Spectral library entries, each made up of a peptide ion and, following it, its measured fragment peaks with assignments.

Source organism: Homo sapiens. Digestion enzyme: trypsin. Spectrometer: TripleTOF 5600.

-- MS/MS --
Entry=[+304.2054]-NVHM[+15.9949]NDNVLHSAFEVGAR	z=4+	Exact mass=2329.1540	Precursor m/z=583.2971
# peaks
{110.072, 999} imm H
{136.077, 162}
{141.097, 116}
{143.102, 329}
{145.107, 209}
{153.116, 116}
{160.088, 116}
{175.118, 278} y_1
{201.181, 659}
{203.182, 139}
{205.189, 162}
{219.191, 162}
{305.213, 220} cleaved tag
{323.218, 262}
{328.186, 209}
{402.250, 139} y_4
{419.253, 593} b_1
{433.272, 336}
{434.268, 81}
{440.273, 129}
{451.315, 476}
{490.335, 139} a_2
{517.326, 93}
{518.330, 417} b_2
{531.277, 139}
{541.265, 93}
{565.280, 171}
{573.786, 93}
{678.362, 171} y_6
{749.402, 170} y_7
{761.359, 70}
{776.371, 93}
{836.441, 255} y_8
{838.417, 46} y_15 2+
{844.427, 46}
{846.372, 46}
{853.414, 46}
{853.500, 57}
{883.436, 46}
{955.436, 54}
{969.485, 46}
{973.468, 141}
{995.539, 46}
{1068.569, 46} y_10-H2O
{1086.584, 46} y_10
{1309.544, 46}
{1404.401, 23}
{1519.725, 23}
{1532.995, 25}
Chance of being right: 98%

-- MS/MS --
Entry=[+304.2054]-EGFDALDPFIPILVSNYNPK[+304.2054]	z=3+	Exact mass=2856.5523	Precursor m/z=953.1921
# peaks
{143.102, 166}
{145.106, 146}
{147.109, 113}
{175.116, 106}
{183.150, 214}
{185.166, 106}
{201.181, 240}
{202.085, 106}
{203.186, 106}
{211.146, 599}
{217.135, 360}
{219.194, 166}
{245.133, 225}
{259.097, 126}
{300.189, 80} LVS internal
{324.229, 239} IPI internal
{360.159, 80}
{389.214, 80}
{423.299, 232}
{434.259, 260} b_1
{451.319, 219} y_1
{483.047, 106}
{485.050, 198}
{487.042, 440}
{489.040, 444}
{491.030, 120}
{491.306, 213}
{530.357, 60} y_2-H2O
{548.370, 999} y_2
{575.262, 80}
{589.318, 199}
{590.394, 60}
{638.356, 100} b_3
{645.370, 127}
{662.411, 186} y_3
{705.392, 60}
{718.423, 68}
{753.360, 272} b_4
{787.458, 60}
{805.489, 100}
{823.391, 84}
{824.392, 207}
{825.464, 173} y_4
{826.444, 80}
{857.396, 331}
{937.470, 87}
{937.524, 107}
{1020.486, 139}
{1026.547, 166} y_6
{1027.594, 86}
{1047.569, 86}
{1051.503, 93}
{1052.514, 732} b_7
{1052.584, 123}
{1053.496, 108}
{1053.562, 127}
{1125.615, 60} y_7
{1176.655, 215}
{1247.554, 60}
{1248.615, 75}
{1289.708, 60}
{1296.661, 80} b_9
{1409.704, 164} b_10
{1409.812, 67}
Chance of being right: 99%

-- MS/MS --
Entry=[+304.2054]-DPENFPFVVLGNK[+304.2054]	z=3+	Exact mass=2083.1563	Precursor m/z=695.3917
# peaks
{141.097, 239}
{143.103, 199}
{147.110, 199}
{185.166, 239}
{201.188, 358}
{203.183, 159}
{205.193, 159}
{217.137, 557}
{219.200, 273}
{223.203, 119}
{227.102, 119}
{245.131, 500}
{272.136, 119}
{305.214, 345} cleaved tag
{330.148, 119}
{344.198, 199} PFV internal
{376.250, 159}
{387.180, 159}
{420.243, 999} b_1
{444.294, 119}
{451.318, 402} y_1
{502.753, 199}
{564.328, 119}
{565.360, 318} y_2
{580.333, 119}
{587.354, 161}
{622.381, 995} y_3
{623.369, 239}
{665.403, 159}
{667.394, 119}
{718.443, 119} y_4-NH3
{735.472, 358} y_4
{760.392, 480} b_4
{761.373, 358}
{834.539, 159} y_5
{840.459, 80}
{879.435, 159}
{880.454, 80}
{889.398, 119}
{892.473, 119}
{907.427, 648}
{907.456, 151} b_5
{907.493, 201}
{933.594, 80} y_6
{966.059, 80}
{1040.535, 89}
{1124.562, 119}
{1127.537, 80}
{1151.571, 279} b_7
{1152.650, 80}
{1243.593, 40}
{1243.657, 12}
{1250.635, 119} b_8
{1251.599, 159}
{1251.669, 40}
{1349.724, 42} b_9
Chance of being right: 99%

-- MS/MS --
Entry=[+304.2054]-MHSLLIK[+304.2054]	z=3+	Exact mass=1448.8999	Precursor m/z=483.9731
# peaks
{110.072, 851} imm H
{139.085, 142}
{143.098, 240}
{145.104, 245}
{147.110, 182}
{158.083, 183}
{161.110, 163}
{163.102, 128}
{173.130, 202}
{179.092, 142}
{199.182, 101}
{201.181, 751}
{203.185, 162}
{205.188, 202}
{219.195, 264}
{269.121, 121}
{287.160, 266} b_2 2+
{305.206, 192}
{318.225, 117}
{321.673, 224} b_3-H2O 2+
{376.253, 101}
{378.215, 244} b_4-H2O 2+
{408.254, 121} a_1
{436.250, 999} b_1
{437.262, 101}
{440.284, 121}
{443.755, 113} b_5 2+
{451.313, 715} y_1
{505.279, 74}
{545.307, 101} a_2
{564.407, 344} y_2
{565.398, 101}
{573.315, 81} b_2
{574.315, 81}
{591.311, 61}
{660.344, 372} b_3
{677.477, 123} y_3
{727.411, 158}
{746.353, 40}
{755.416, 142} b_4-H2O
{756.454, 40}
{769.543, 40}
{773.427, 215} b_4
{788.384, 40}
{829.412, 40}
{853.404, 40}
{886.485, 61}
{886.549, 20}
{1065.587, 40}
{1106.492, 20}
{1106.553, 20}
{1146.674, 40}
{1354.543, 22}
Chance of being right: 99%